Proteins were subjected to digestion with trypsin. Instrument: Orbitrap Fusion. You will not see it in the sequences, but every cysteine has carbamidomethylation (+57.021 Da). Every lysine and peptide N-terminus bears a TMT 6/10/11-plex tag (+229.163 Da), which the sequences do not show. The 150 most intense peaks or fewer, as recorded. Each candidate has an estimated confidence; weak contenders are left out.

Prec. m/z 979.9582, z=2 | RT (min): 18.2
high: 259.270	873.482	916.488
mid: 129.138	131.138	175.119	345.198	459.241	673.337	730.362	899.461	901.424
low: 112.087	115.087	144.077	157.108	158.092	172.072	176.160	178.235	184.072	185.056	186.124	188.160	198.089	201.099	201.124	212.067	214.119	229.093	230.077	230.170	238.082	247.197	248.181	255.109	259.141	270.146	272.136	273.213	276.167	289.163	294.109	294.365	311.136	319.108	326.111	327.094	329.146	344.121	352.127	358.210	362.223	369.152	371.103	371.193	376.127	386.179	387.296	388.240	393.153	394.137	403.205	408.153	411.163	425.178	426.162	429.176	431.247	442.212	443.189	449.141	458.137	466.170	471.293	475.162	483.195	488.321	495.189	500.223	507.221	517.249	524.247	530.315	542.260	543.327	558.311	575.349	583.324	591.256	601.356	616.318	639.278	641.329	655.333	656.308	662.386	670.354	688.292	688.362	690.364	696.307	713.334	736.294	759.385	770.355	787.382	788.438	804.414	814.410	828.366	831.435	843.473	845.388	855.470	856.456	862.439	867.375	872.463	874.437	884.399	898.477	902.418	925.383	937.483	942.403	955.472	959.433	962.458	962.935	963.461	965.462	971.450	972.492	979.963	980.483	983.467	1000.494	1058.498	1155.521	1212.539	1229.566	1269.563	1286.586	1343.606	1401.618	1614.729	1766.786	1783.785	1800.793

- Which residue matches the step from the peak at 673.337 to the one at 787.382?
  Spacing 114.045 -> asparagine (N), residue mass 114.043.

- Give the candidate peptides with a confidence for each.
  DNVDNNVNDNVNNNR (almost certain)

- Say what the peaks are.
  y6 (730.362); reporter ion (131.138); reporter ion (129.138); b4 (673.337); b2 (459.241); b1 (345.198); b6 (901.424); y1 (175.119); a3 (530.315); y11 (1286.586); tag ion (230.170); b5 (787.382); a2 (431.247); prec²⁺ (979.963); b7 (1000.494); b3 (558.311); y11-NH3 (1269.563); y8 (959.433); y6-NH3 (713.334); y2-NH3 (272.136); prec-NH3²⁺ (971.450); y4-NH3 (500.223); b6-NH3 (884.399); y4 (517.249); y14 (1614.729); b9 (1229.566); y12 (1401.618); y1-NH3 (158.092); y10-NH3 (1155.521); y7 (845.388); y2 (289.163); y3-NH3 (386.179); b9-NH3 (1212.539); y5 (616.318); y9 (1058.498); internal-NVDN (443.189); y3 (403.205); y8-NH3 (942.403); b10 (1343.606); internal-DNN (344.121); b5-NH3 (770.355); a7 (972.492); b7-NH3 (983.467); imm. R-NH3 (112.087); b14-H2O (1766.786); b2-NH3 (442.212); a5 (759.385); b4-H2O (655.333); y7-NH3 (828.366); b4-NH3 (656.308); y1-H2O (157.108); internal-NVD (329.146)

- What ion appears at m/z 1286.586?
  It is y11 at m/z 1286.586: the last 11 residues (NNVNDNVNNNR), charge 1+.

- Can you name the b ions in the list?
  b1, b2, b3, b4, b5, b6, b7, b9 and b10.

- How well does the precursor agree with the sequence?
  The computed m/z is 979.9593; the error is therefore -1.1 ppm.

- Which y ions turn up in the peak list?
  y1, y2, y3, y4, y5, y6, y7, y8, y9, y11, y12 and y14.